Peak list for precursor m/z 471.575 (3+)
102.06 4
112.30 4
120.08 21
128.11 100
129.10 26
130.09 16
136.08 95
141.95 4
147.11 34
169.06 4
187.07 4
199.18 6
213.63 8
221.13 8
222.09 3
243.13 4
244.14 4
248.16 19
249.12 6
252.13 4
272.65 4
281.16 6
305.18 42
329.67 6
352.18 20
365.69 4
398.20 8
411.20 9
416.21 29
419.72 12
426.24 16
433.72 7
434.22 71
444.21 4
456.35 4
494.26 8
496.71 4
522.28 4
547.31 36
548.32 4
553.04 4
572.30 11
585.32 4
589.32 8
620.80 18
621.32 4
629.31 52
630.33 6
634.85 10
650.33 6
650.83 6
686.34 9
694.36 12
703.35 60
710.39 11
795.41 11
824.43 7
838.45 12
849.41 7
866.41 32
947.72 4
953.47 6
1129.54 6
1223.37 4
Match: [Acetyl]-LNRYNYIEGTK, firm, 99%
Modified residues: acetylation on the N-terminus | Elemental formula: C63H97N17O20 | Source protein: Cytosolic non-specific dipeptidase (CNDP2, Q96KP4) | Protein's organism: Homo sapiens | Order taken from the database: N2-R3, Y4-N5
Marked peaks:
a1: 128.11
immonium Y: 136.08
y4: 434.22
b5: 703.35
y10++: 629.31
y3: 305.18
y5: 547.31
y1: 147.11
b6: 866.41
y4-H2O: 416.21
y1-H2O: 129.10
b5++: 352.18
y2: 248.16
y10-NH3++: 620.80
b3: 426.24
y1-NH3: 130.09
b3++: 213.63
b6++: 433.72
int. EG: 187.07
immonium E: 102.06
int. IE: 243.13
int. EG-H2O: 169.06
b2-H2O: 252.13

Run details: Organism(s): Homo sapiens. Digestion enzyme: trypsin. Fragmentation technique: HCD.